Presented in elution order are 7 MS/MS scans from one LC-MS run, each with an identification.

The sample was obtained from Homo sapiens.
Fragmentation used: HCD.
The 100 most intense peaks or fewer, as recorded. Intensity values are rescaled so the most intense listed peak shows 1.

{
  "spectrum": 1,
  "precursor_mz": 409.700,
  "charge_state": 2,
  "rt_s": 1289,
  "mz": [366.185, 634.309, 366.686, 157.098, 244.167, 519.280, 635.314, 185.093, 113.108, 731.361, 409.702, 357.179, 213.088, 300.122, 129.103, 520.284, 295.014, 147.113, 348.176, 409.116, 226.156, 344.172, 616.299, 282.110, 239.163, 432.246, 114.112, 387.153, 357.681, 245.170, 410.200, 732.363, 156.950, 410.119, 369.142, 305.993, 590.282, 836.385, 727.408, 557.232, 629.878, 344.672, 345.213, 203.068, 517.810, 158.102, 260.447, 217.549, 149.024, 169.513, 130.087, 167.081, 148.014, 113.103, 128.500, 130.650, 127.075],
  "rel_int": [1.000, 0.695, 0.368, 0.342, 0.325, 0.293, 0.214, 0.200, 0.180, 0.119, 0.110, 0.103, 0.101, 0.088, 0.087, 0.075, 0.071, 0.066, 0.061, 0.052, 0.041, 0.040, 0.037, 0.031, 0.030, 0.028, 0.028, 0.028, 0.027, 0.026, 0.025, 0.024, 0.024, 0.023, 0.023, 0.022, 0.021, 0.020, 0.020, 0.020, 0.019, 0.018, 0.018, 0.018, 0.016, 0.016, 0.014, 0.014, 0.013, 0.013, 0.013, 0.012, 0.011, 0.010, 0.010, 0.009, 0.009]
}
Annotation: y1 147.11; y2 244.17; y3 345.21; y4 432.25; y5 519.28; y6 634.31; y7 731.36; y7++ 366.19; b2 185.09; b3 300.12; b4 387.15; y1-H2O 129.10; y1-NH3 130.09; y2-H2O 226.16; y6-H2O 616.30; y7-H2O++ 357.18; b2-H2O 167.08; b3-H2O 282.11; b4-H2O 369.14; a2 157.10; prec++ 409.70; internal DS 203.07; internal PD 213.09; a2 isotope 158.10; y2 isotope 245.17; y7-H2O++ isotope 357.68; y7++ isotope 366.69; prec++ isotope 410.20; y5 isotope 520.28; y6 isotope 635.31; y7 isotope 732.36
Peptide: SPDSSTPK [0.99]
Theoretical neutral mass: 817.3818 Da
Protein match: G2 and S phase-expressed protein 1 (GTSE1, Q9NYZ3)

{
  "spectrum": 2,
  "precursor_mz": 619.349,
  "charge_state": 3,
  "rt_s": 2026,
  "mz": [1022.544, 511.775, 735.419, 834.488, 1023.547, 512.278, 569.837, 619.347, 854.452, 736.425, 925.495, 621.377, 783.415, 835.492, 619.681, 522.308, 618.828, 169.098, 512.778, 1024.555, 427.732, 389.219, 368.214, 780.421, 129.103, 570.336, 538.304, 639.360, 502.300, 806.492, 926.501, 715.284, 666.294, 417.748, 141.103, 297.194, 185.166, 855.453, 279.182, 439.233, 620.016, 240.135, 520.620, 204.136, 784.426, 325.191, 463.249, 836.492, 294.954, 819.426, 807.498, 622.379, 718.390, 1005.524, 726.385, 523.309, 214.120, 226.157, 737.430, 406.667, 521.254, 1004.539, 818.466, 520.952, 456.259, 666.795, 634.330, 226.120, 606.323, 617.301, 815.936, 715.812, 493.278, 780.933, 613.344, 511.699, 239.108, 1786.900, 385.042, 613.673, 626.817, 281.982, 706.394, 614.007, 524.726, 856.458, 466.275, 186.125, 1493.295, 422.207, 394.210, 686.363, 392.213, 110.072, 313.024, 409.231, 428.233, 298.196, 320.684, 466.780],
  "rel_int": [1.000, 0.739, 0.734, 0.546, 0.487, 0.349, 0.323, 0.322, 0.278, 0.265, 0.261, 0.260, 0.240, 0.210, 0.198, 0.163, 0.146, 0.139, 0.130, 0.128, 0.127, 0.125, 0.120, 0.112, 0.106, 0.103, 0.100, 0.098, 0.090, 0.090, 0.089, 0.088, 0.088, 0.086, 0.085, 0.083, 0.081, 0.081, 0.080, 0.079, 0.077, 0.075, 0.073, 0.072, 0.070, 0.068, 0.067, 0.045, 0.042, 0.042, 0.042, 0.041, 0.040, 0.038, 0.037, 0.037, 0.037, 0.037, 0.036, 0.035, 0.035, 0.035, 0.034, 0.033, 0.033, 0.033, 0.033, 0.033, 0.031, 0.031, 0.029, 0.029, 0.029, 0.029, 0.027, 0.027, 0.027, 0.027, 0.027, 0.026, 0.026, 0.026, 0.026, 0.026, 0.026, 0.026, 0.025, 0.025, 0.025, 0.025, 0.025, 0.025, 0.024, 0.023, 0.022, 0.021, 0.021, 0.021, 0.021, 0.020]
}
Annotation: y2 204.14; y4 389.22; y5 502.30; y6 639.36; y7 726.39; y8 783.42; y8++ 392.21; y9 854.45; y9++ 427.73; y10 925.50; y10++ 463.25; y11 1022.54; y11++ 511.78; y17++ 780.42; y17+++ 520.62; y18++ 815.94; b2 226.16; b3 297.19; b6 522.31; b7 621.38; b8 735.42; b8++ 368.21; b9 834.49; b9++ 417.75; b10++ 466.28; y1-H2O 129.10; y2-H2O 186.13; y11-H2O 1004.54; y11-NH3 1005.52; b3-H2O 279.18; b8-NH3 718.39; b9-NH3++ 409.23; b11-NH3++ 493.28; a9 806.49; prec-H2O+++ 613.34; prec+++ 619.35; internal PA-CO 141.10; internal PA 169.10; internal VN 214.12; internal APG 226.12; internal PAA 240.14; internal PGAV 325.19; internal PAPGA 394.21; internal PGAVN 439.23; internal PGAVNV 538.30; immonium H 110.07; b3 isotope 298.20; y9++ isotope 428.23; b10++ isotope 466.78; y11++ isotope 512.28; y11++ 2nd isotope 512.78; y17+++ isotope 520.95; b6 isotope 523.31; prec+++ isotope 619.68; prec+++ 2nd isotope 620.02; b7 isotope 622.38; b8 isotope 736.43; b8 2nd isotope 737.43; y8 isotope 784.43; a9 isotope 807.50; b9 isotope 835.49; b9 2nd isotope 836.49; y9 isotope 855.45; y9 2nd isotope 856.46; y10 isotope 926.50; y11 isotope 1023.55; y11 2nd isotope 1024.56
Peptide: KPAPGAVNVPAAGSHLGQGK [0.99]
Theoretical neutral mass: 1855.0064 Da
Protein match: G2 and S phase-expressed protein 1 (GTSE1, Q9NYZ3)

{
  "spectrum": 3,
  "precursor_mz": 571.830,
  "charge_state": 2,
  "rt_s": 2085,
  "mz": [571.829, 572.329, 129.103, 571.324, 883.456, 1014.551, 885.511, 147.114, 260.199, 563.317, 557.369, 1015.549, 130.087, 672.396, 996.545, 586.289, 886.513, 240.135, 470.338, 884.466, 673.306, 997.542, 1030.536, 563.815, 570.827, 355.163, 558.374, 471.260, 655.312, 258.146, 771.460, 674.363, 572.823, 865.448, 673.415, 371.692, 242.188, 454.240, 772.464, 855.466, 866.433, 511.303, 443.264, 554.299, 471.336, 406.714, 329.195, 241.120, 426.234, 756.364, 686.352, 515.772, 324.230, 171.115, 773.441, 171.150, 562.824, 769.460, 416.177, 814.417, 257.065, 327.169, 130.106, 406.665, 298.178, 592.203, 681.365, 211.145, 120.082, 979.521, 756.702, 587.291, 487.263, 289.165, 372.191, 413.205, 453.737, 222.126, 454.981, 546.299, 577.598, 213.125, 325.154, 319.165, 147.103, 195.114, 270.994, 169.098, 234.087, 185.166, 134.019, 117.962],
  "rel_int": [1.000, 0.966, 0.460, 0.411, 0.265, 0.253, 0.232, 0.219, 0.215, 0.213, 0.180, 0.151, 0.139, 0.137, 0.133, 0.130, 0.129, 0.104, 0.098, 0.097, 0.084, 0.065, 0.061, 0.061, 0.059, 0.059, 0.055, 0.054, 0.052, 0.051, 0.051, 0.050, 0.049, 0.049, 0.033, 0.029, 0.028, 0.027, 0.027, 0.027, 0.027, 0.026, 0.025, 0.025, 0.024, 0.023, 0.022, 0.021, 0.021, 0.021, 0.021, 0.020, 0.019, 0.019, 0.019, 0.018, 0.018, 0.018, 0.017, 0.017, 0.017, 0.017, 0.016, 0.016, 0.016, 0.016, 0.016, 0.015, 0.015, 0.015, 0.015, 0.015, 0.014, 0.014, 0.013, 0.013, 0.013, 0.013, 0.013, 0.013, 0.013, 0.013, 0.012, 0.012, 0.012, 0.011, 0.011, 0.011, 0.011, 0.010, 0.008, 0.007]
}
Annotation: y1 147.11; y2 260.20; y4 470.34; y5 557.37; y6 672.40; y7 771.46; y8 885.51; y8++ 443.26; y9 1014.55; b2 258.15; b4 471.26; b5 586.29; b8 883.46; b9 996.55; y1-H2O 129.10; y1-NH3 130.09; y2-H2O 242.19; b2-H2O 240.14; b2-NH3 241.12; b3-NH3 355.16; b6-H2O 655.31; b8-H2O 865.45; b8-NH3 866.43; b9-NH3 979.52; a8 855.47; prec-H2O++ 562.82; prec-NH3++ 563.32; prec++ 571.83; internal PL 211.15; internal SPL 298.18; internal PLL 324.23; internal DSPL 413.21; internal NVDS 416.18; y1-H2O isotope 130.11; y5 isotope 558.37; prec-NH3++ isotope 563.82; prec++ isotope 572.33; b5 isotope 587.29; y7 isotope 772.46; b8 isotope 884.47; y8 isotope 886.51; b9 isotope 997.54; y9 isotope 1015.55
Peptide: KENVDSPLLK [0.99]
Theoretical neutral mass: 1141.6343 Da
Protein match: G2 and S phase-expressed protein 1 (GTSE1, Q9NYZ3)

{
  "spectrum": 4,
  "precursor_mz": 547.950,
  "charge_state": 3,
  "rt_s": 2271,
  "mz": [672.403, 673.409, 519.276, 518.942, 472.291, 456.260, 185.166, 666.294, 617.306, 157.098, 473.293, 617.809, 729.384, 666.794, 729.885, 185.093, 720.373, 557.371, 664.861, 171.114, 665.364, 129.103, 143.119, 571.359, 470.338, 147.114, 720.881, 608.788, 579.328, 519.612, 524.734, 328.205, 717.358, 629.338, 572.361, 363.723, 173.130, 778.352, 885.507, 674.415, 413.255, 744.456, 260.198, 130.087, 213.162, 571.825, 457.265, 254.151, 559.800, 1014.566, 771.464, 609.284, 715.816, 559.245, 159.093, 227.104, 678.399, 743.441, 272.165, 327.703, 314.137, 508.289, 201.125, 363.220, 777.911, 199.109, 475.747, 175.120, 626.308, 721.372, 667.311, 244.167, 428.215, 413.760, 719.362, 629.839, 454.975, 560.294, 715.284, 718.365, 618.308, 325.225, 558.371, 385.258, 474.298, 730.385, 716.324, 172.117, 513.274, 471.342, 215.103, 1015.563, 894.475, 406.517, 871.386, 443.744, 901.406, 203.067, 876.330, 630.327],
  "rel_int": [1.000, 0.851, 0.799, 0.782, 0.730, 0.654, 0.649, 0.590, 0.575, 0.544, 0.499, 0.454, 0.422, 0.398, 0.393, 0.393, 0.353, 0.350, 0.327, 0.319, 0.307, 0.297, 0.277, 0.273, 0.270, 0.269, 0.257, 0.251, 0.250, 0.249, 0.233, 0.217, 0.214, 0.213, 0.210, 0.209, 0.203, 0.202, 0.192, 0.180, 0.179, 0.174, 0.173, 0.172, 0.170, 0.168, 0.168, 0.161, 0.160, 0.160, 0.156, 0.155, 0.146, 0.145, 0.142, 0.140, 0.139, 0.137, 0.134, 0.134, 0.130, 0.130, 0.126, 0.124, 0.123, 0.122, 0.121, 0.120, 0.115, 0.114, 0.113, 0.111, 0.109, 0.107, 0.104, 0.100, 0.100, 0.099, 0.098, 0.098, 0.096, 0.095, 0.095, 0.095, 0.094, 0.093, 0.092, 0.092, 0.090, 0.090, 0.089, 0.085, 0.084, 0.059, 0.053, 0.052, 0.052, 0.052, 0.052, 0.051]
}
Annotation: y1 147.11; y2 260.20; y4 470.34; y5 557.37; y6 672.40; y7 771.46; y8 885.51; y9 1014.57; y10++ 571.83; y11++ 629.34; y12++ 664.86; y13++ 729.38; y14++ 777.91; y14+++ 518.94; b2 185.09; b3 314.14; b8 871.39; y1-H2O 129.10; y1-NH3 130.09; y6-H2O++ 327.70; y13-H2O++ 720.37; a2 157.10; y4 isotope 471.34; y14+++ isotope 519.28; y14+++ 2nd isotope 519.61; y5 isotope 558.37; y11++ isotope 629.84; y12++ isotope 665.36; y6 isotope 673.41; y6 2nd isotope 674.42; y13-H2O++ isotope 720.88; y13++ isotope 729.89; y13++ 2nd isotope 730.39; y9 isotope 1015.56
Peptide: SPEADKENVDSPLLK [0.90]
Theoretical neutral mass: 1640.8257 Da
Protein match: G2 and S phase-expressed protein 1 (GTSE1, Q9NYZ3)

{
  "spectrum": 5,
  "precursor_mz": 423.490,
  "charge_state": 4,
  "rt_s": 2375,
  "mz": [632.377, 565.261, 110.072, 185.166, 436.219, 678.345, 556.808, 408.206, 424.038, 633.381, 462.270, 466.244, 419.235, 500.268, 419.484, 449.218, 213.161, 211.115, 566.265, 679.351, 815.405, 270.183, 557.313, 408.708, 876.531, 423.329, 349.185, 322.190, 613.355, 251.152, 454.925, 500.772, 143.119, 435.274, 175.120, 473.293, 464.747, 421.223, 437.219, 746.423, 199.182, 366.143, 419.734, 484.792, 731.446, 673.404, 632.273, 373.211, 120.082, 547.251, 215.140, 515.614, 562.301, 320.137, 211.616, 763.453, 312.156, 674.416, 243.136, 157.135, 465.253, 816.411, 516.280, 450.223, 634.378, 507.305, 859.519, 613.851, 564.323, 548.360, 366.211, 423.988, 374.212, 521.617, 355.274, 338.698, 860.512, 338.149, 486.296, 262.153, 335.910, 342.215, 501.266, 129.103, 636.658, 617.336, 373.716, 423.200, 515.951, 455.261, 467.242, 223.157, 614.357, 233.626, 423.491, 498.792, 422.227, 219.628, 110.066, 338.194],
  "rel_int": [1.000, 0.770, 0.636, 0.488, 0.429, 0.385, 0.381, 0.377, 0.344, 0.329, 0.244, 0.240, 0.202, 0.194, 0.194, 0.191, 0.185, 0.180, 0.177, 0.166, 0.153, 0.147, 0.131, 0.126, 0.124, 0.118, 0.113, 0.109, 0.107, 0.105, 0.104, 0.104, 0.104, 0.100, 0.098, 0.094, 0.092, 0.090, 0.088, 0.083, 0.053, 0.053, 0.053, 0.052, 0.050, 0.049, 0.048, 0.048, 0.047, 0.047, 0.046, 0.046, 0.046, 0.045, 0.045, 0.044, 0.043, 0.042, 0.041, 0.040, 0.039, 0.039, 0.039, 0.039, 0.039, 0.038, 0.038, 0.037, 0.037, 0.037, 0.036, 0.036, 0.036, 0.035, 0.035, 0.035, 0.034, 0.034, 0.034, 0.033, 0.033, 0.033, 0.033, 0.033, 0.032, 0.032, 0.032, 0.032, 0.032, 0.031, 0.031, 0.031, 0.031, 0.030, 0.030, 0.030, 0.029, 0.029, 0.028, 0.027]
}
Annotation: y1 175.12; y2 262.15; y3 349.19; y4 436.22; y5 565.26; y6 678.35; y7 815.41; y7++ 408.21; y8++ 464.75; y9++ 500.27; y10++ 556.81; y11++ 613.36; y12+++ 454.93; y14+++ 521.62; b4 466.24; b4++ 233.63; b7 763.45; b8 876.53; b9++ 507.31; y5-H2O 547.25; b3-NH3 312.16; b4-NH3 449.22; b5-NH3 562.30; b6-NH3++ 338.19; b7-NH3 746.42; b8-NH3 859.52; b9-NH3++ 498.79; prec-NH3++++ 419.24; prec++++ 423.49; internal IE-CO 215.14; internal HL-CO 223.16; internal IE 243.14; internal HL 251.15; internal EAH-H2O 320.14; internal AHL 322.19; internal EAH 338.15; internal AHLL 435.27; immonium H 110.07; y7++ isotope 408.71; prec-NH3++++ isotope 419.48; prec-NH3++++ 2nd isotope 419.73; y4 isotope 437.22; b4-NH3 isotope 450.22; y12+++ isotope 455.26; y8++ isotope 465.25; y9++ isotope 500.77; y10++ isotope 557.31; y5 isotope 566.27; y11++ isotope 613.85; y11++ 2nd isotope 614.36; y6 isotope 679.35; y7 isotope 816.41
Peptide: KEAHLLALHIESSSR [0.99]
Theoretical neutral mass: 1689.9162 Da
Protein match: G2 and S phase-expressed protein 1 (GTSE1, Q9NYZ3)

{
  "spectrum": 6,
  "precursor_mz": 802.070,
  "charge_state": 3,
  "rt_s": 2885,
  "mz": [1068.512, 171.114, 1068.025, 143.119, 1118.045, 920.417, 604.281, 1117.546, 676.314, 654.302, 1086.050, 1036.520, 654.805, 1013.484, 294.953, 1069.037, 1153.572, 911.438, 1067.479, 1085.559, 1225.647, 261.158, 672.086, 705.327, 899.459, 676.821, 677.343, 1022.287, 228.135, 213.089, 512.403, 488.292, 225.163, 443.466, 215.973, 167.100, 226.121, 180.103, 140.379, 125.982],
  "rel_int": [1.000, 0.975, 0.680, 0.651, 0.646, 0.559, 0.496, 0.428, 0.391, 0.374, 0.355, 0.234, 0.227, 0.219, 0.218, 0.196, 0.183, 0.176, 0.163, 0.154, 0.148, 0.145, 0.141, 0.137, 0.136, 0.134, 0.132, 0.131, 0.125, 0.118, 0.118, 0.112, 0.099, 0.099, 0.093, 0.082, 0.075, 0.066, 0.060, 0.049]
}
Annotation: y2 261.16; y5 604.28; y6 705.33; y8 920.42; y19++ 1068.03; y20++ 1117.55; b2 171.11; y20-CH4SO++ 1085.56; a2 143.12; internal PD 213.09; internal AVG 228.14; y20++ isotope 1118.05
Peptide: VAVGSESRPLIDLM[Oxidation]TNTPDMNK [0.90]
Theoretical neutral mass: 2403.1774 Da
Protein match: G2 and S phase-expressed protein 1 (GTSE1, Q9NYZ3)

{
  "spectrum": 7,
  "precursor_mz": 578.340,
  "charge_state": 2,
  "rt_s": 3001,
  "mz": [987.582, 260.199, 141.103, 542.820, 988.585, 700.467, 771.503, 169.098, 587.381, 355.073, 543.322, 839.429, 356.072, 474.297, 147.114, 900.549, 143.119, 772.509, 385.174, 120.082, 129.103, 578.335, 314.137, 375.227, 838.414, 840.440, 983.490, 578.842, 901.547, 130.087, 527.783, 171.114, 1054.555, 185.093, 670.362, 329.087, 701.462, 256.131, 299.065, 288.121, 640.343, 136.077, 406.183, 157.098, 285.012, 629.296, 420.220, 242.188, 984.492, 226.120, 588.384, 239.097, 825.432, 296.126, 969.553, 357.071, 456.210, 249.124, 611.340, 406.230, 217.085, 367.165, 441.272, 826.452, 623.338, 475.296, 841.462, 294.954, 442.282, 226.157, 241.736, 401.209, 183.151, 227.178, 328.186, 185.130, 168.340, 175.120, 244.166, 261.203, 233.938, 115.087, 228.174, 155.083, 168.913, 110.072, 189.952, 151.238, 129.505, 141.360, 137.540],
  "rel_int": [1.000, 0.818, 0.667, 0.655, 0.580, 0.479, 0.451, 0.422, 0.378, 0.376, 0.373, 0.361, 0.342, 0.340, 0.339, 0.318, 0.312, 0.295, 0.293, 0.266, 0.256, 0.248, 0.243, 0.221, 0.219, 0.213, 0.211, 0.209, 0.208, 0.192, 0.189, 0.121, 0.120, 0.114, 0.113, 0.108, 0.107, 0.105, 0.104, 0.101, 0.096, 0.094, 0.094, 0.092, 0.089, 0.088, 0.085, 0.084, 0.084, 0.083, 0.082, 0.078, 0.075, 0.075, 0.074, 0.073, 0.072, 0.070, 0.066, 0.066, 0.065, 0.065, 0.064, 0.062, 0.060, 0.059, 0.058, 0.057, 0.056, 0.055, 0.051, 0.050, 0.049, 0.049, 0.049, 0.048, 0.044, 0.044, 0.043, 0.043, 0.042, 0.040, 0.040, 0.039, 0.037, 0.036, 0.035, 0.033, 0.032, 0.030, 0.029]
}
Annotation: y1 147.11; y2 260.20; y3 375.23; y4 474.30; y5 587.38; y6 700.47; y7 771.50; y8 900.55; y9 987.58; y10++ 542.82; b2 169.10; b3 256.13; b4 385.17; b5 456.21; y1-H2O 129.10; y1-NH3 130.09; y2-H2O 242.19; b4-H2O 367.17; a2 141.10; prec++ 578.34; internal PS-CO 157.10; internal PS 185.09; internal AL 185.13; internal SE 217.09; internal LL 227.18; internal SEA 288.12; internal PSE-H2O 296.13; internal PSE 314.14; internal LVD 328.19; internal SEAL 401.21; internal LLVD 441.27; internal PSEALL 611.34; y2 isotope 261.20; y4 isotope 475.30; y10++ isotope 543.32; prec++ isotope 578.84; y5 isotope 588.38; y7 isotope 772.51; y8 isotope 901.55; y9 isotope 988.59
Peptide: APSEALLVDIK [0.99]
Theoretical neutral mass: 1154.6547 Da
Protein match: G2 and S phase-expressed protein 1 (GTSE1, Q9NYZ3)